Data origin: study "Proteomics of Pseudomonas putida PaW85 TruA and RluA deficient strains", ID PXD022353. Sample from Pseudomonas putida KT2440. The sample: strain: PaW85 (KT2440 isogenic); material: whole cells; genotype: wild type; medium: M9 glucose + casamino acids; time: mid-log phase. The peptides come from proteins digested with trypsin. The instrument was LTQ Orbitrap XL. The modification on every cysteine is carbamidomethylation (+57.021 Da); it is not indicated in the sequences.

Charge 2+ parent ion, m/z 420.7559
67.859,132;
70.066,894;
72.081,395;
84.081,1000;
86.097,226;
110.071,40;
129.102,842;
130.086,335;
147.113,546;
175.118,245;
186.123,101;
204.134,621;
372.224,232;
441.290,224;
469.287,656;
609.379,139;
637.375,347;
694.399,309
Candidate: RVNVPAGK, 0.90
Elemental formula: C36H65N13O10; Calculated monoisotopic mass: 839.4977 Da; Error: -0.6 ppm; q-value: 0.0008; Organism: Pseudomonas putida; Measured neutral mass: 839.497 Da; Residues whose order the peaks leave open: R1-V4, P5-A6
Fragment assignments:
84.081  imm K-NH3
70.066  imm P
129.102  y(1)-H2O+
469.287  b(4)+
204.134  y(2)+
147.113  y(1)+
72.081  imm V
637.375  b(6)+
130.086  y(1)-NH3+
694.399  b(7)+
372.224  y(4)+
441.290  a(4)+
609.379  a(6)+
186.123  y(2)-H2O+